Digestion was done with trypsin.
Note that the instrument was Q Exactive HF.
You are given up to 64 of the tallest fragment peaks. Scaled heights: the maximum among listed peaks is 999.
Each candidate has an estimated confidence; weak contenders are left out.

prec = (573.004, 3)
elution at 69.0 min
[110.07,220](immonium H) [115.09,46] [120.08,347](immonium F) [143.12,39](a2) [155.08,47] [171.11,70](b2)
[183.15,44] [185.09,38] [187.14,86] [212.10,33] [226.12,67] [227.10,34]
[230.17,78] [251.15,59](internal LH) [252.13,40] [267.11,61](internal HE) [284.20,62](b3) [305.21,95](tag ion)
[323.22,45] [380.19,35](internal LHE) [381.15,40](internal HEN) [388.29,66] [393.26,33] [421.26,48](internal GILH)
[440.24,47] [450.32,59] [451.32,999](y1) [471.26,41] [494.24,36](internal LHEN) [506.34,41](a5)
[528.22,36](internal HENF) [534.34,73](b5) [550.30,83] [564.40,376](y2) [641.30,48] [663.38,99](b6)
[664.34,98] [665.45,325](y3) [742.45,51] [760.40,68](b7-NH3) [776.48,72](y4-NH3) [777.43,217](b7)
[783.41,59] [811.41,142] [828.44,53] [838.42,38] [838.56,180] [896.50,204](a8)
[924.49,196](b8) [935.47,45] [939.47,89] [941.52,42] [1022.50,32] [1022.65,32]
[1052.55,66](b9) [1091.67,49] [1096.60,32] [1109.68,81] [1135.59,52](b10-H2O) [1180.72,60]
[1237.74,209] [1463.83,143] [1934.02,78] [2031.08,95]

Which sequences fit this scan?
IGILHENFQTLK[TMTpro] - near certain

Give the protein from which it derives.
Cytoplasmic dynein 1 light intermediate chain 1 (Dync1li1, Q9QXU8), residues 333 to 344.

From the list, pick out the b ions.
b2, b3, b5, b6, b7, b8 and b9.